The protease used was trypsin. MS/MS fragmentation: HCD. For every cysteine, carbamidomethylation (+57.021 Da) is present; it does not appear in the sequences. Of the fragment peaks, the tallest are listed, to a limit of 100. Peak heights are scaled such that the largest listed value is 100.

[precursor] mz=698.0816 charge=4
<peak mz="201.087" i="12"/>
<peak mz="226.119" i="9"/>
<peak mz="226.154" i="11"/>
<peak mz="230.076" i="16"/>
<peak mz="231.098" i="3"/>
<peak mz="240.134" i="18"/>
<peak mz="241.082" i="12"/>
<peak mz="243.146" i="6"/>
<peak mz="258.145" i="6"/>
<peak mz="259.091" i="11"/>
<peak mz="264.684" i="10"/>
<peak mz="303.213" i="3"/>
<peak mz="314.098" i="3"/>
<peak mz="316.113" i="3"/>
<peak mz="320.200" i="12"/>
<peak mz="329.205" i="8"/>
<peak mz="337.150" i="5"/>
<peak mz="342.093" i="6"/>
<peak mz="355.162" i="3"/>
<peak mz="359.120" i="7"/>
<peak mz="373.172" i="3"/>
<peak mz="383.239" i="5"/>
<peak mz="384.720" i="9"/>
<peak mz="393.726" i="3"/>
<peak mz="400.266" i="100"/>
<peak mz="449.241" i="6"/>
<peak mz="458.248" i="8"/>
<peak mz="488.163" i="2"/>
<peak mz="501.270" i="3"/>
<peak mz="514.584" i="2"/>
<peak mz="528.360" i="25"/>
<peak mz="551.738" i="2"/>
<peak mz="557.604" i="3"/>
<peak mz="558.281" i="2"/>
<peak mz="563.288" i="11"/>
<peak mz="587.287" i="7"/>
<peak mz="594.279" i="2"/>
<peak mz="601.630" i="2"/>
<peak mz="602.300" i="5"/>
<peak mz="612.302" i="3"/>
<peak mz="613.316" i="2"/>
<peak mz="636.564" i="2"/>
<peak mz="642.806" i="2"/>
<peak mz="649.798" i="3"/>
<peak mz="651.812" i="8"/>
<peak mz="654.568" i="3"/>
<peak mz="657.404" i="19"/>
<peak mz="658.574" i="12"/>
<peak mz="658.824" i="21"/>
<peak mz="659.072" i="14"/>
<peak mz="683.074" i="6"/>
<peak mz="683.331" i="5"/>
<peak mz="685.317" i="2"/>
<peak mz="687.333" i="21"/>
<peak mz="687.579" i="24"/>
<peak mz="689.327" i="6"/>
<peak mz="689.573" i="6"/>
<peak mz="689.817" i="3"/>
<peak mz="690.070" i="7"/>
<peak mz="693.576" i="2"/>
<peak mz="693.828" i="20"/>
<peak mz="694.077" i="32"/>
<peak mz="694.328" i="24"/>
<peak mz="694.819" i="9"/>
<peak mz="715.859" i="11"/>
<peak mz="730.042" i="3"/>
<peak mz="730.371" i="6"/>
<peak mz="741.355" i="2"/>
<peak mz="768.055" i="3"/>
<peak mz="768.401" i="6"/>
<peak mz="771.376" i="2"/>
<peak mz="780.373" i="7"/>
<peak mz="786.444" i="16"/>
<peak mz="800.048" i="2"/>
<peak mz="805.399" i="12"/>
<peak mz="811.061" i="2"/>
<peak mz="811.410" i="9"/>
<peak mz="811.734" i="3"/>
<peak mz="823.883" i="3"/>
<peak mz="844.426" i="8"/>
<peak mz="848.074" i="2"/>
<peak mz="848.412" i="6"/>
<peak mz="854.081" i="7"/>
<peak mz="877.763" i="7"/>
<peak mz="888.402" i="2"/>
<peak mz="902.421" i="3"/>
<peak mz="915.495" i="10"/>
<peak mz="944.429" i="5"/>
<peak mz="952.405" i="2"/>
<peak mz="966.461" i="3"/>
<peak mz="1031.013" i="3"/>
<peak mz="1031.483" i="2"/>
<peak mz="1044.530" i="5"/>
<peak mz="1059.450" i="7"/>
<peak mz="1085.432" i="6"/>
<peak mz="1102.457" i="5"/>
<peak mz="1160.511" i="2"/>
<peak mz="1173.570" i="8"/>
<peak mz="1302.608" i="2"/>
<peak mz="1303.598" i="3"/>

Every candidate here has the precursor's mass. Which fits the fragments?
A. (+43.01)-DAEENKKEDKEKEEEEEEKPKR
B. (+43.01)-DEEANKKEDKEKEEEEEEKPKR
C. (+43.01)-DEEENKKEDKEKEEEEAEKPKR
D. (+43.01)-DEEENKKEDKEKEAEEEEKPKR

Choice A, (+43.01)-DAEENKKEDKEKEEEEEEKPKR. The b and y ions that match come to 32 for A, 28 for B, 9 for C and 13 for D.

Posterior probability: 99%
Fragment matches: 201.087 [AE internal] | 226.154 [KP internal] | 230.076 [b2] | 231.098 [EE-CO internal] | 240.134 [KE-H2O internal] | 241.082 [EE-H2O internal] | 243.146 [NK internal] | 258.145 [KE internal] | 259.091 [EE internal] | 264.684 [y4^2] | 303.213 [y2] | 320.200 [y5-H2O^2] | 329.205 [y5^2] | 355.162 [KED-H2O internal] | 359.120 [b3] | 373.172 [KED internal] | 383.239 [y3-NH3] | 384.720 [y6-H2O^2] | 393.726 [y6^2] | 400.266 [y3] | 449.241 [y7-H2O^2] | 458.248 [y7^2] | 488.163 [b4] | 528.360 [y4] | 551.738 [b9^2] | 563.288 [y13^3] | 587.287 [y9^2] | 601.630 [y14^3] | 642.806 [y10-H2O^2] | 651.812 [y10^2] | 657.404 [y5] | 658.574 [y21^4] | 658.824 [y21^4 isotope] | 659.072 [y21^4 2nd isotope] | 687.333 [y16^3] | 693.576 [parent-H2O^4] | 693.828 [parent-NH3^4] | 694.077 [parent-NH3^4 isotope] | 694.328 [parent-NH3^4 2nd isotope] | 715.859 [y11^2] | 730.042 [y17^3] | 730.371 [y17^3 isotope] | 768.055 [y18^3] | 771.376 [y12-H2O^2] | 780.373 [y12^2] | 786.444 [y6] | 811.061 [y19^3] | 844.426 [y13^2] | 854.081 [y20^3] | 877.763 [y21^3] | 915.495 [y7] | 966.461 [y15^2] | 1044.530 [y8] | 1085.432 [b9-NH3] | 1102.457 [b9] | 1173.570 [y9] | 1302.608 [y10]